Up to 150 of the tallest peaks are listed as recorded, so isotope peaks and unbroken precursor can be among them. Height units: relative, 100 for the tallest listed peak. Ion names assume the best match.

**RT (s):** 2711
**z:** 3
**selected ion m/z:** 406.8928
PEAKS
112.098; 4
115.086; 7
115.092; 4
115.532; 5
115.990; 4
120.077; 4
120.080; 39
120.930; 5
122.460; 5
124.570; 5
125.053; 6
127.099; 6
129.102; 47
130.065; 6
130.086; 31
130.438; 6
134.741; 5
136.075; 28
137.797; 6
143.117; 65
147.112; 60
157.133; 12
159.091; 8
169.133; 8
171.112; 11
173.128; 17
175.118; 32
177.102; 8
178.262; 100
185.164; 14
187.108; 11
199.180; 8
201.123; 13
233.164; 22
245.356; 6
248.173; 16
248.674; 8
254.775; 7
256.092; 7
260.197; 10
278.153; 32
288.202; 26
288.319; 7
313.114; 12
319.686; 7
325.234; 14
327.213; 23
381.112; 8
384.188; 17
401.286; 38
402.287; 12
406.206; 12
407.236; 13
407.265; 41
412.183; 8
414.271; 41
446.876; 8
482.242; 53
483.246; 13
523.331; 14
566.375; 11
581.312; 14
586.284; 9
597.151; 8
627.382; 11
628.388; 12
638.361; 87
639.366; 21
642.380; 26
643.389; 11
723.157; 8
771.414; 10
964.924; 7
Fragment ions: 120.08 is immonium F; 129.10 is y1-H2O; 130.09 is y1-NH3; 143.12 is a1; 147.11 is y1; 171.11 is b1; 278.15 is y2; 319.69 is b5(2+); 327.21 is b2; 482.24 is y4; 483.25 is y4+i; 523.33 is b4; 581.31 is y5; 638.36 is b5; 639.37 is b5+i
Sequence: [+57.0215]-LRPVDVGFMK
Posterior probability: 0.80

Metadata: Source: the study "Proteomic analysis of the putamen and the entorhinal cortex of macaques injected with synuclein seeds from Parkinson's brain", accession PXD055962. Sample conditions: organism: Papio (baboon). Protein cleavage by trypsin. Fragmentation by HCD; spectra measured on Orbitrap Fusion Lumos.